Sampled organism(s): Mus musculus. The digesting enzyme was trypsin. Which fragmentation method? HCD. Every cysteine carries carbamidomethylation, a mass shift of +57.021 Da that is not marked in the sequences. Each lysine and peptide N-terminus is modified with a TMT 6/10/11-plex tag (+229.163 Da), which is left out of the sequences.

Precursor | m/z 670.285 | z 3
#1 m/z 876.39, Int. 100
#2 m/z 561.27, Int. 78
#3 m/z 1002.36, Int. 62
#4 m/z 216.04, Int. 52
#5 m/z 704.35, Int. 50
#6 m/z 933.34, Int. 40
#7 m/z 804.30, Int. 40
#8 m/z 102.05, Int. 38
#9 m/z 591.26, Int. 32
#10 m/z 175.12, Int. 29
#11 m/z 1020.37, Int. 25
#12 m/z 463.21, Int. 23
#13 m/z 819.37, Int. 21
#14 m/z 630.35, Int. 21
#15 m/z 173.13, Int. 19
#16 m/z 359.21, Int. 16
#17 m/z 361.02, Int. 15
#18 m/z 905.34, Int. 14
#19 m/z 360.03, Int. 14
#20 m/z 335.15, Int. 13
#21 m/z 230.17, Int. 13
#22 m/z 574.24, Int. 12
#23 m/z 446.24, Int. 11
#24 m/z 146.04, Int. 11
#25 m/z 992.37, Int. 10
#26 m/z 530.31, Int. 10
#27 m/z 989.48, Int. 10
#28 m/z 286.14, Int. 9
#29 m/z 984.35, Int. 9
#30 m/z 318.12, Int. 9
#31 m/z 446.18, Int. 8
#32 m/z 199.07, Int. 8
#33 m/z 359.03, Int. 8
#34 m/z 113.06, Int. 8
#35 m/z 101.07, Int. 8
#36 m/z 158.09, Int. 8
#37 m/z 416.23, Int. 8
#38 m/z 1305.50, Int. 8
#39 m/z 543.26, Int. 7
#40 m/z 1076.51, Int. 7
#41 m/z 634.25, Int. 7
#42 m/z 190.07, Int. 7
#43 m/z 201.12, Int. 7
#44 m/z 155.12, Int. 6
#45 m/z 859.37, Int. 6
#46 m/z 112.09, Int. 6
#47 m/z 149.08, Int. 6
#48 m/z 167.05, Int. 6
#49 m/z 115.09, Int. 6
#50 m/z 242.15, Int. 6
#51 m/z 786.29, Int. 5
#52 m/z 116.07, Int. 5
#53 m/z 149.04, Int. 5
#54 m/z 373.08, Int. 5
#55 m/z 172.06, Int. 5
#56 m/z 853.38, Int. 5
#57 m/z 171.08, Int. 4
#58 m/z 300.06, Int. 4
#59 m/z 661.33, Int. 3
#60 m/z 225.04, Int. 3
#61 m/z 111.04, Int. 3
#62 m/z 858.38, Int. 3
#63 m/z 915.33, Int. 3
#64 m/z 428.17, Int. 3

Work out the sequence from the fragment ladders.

The neutral mass is 2007.833 Da for the 3+ precursor at m/z 670.285.

The y ions, taken from the C-terminus, build up from water plus a proton (19.018):
y1 175.12: +156.10 = R
y2 335.15: +160.03 = C(+57.02)
y3 463.21: +128.06 = Q
y4 591.26: +128.05 = Q
y5 704.35: +113.09 = L/I
y6 819.37: +115.02 = D
y7 876.39: +57.02 = G
y8 989.48: +113.09 = L/I
y9 1076.51: +87.03 = S
MH+ minus the last y ion: 932.33 = an unresolved gap

The b ladder begins at 1.007 (a proton) and is read from the N-terminus:
b1 359.21: +358.20 = E with the terminal +229.16
b2 446.24: +87.03 = S
b3 561.27: +115.03 = D
b4 804.30: +243.03 = Y(+79.97)
b5 933.34: +129.04 = E
b6 1020.37: +87.03 = S
b(n) 1305.50: +285.13 = a gap (could be E + R, or V + W, in either order)

matched_peptide = ESDY(+79.97)ESIGDLQQCR; calculated_mass = 2007.845 Da. The masses do not tell L from I, so that choice is not read from the ladders.

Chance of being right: 0.99
Interpreted peaks:
  876.39 y7
  561.27 b3
  1002.36 b6-H2O
  216.04 immonium Y(ph)
  704.35 y5
  933.34 b5
  804.30 b4
  102.05 immonium E
  591.26 y4
  175.12 y1
  1020.37 b6
  463.21 y3
  819.37 y6
  173.13 internal-SI-CO
  359.21 b1
  905.34 a5
  335.15 y2
  230.17 cleaved tag
  574.24 y4-NH3
  446.24 b2
  992.37 a6
  989.48 y8
  286.14 internal-IGD
  318.12 y2-NH3
  446.18 y3-NH3
  101.07 immonium Q
  158.09 y1-NH3
  1305.50 b9
  543.26 b3-H2O
  1076.51 y9
  201.12 internal-SI
  859.37 y7-NH3
  112.09 immonium R-NH3
  242.15 internal-LQ
  786.29 b4-H2O
  373.08 internal-Y(+79.97)E
  858.38 y7-H2O
  915.33 b5-H2O